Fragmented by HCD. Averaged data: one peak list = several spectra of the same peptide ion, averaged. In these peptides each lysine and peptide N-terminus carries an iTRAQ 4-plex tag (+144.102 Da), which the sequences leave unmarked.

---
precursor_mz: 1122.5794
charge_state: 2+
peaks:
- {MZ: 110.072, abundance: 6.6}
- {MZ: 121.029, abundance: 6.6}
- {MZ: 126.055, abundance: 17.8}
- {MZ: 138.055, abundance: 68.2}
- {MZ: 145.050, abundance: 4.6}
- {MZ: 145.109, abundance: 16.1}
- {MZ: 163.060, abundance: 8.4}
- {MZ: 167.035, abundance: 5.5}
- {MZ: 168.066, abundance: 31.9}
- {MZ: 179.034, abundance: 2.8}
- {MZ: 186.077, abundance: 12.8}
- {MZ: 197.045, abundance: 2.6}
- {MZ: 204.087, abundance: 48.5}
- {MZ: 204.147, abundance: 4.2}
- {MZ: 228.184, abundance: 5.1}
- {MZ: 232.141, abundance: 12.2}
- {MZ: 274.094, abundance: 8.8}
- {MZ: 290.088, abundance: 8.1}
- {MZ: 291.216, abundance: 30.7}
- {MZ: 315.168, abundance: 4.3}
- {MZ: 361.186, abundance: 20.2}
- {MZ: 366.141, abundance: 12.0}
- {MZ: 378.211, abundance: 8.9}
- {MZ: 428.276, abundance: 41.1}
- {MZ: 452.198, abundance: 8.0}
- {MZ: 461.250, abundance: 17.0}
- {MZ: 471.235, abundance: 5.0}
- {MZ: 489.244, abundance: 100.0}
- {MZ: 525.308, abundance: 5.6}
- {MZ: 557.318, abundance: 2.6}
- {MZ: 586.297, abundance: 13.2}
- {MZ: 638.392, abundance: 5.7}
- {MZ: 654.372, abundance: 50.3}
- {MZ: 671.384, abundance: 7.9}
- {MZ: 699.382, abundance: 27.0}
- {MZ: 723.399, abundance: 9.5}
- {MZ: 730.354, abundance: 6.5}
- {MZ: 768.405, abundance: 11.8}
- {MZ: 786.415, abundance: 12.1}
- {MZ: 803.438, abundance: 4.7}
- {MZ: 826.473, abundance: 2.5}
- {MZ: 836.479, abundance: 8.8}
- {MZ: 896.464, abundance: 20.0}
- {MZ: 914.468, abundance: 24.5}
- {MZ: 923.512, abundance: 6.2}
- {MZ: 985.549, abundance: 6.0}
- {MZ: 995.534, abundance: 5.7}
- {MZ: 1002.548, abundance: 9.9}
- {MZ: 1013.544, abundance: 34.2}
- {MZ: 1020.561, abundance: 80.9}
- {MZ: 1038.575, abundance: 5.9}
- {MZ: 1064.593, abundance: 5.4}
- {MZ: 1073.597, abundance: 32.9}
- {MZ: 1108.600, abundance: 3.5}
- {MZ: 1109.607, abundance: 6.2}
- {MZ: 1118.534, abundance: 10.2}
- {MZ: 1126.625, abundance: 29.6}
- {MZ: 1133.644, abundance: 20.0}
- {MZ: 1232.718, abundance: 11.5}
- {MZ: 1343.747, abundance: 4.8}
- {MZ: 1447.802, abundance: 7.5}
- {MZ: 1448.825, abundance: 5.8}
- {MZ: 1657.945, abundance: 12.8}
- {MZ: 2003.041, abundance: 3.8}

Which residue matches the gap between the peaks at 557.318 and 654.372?
Observed difference: 97.054. Matching residue: proline (P). Residue mass: 97.053.

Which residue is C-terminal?
That is lysine (K).

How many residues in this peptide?
The peptide has 17 residues.

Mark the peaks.
110.072 Imm-H
145.109 tag ion
204.147 a1
232.141 b1
291.216 y1
315.168 internal SQV
361.186 b2
428.276 y2
461.250 a3
471.235 b3-H2O
489.244 b3
525.308 internal PLSQV
557.318 y3
586.297 b4
638.392 internal PLSQVL
654.372 y4
671.384 a5
699.382 b5
723.399 y5-H3PO4
768.405 b6-H2O
786.415 b6
836.479 y6-H3PO4
896.464 b7-H2O
914.468 b7
923.512 y7-H3PO4
985.549 a8
995.534 b8-H2O
1013.544 b8
1020.561 y8-H3PO4
1073.597 prec-H3PO4 2+
1109.607 b9-NH3
1118.534 y8
1126.625 b9
1133.644 y9-H3PO4
1232.718 y10-H3PO4
1447.802 y12-H3PO4
1448.825 y12-H3PO4 M+1
1657.945 y14-H3PO4

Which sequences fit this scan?
SEQPLSQVLPSLS[+79.9663]PEHK [0.98]

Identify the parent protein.
Serine/arginine repetitive matrix protein 2 (Srrm2, Q8BTI8), residues 1204 to 1220.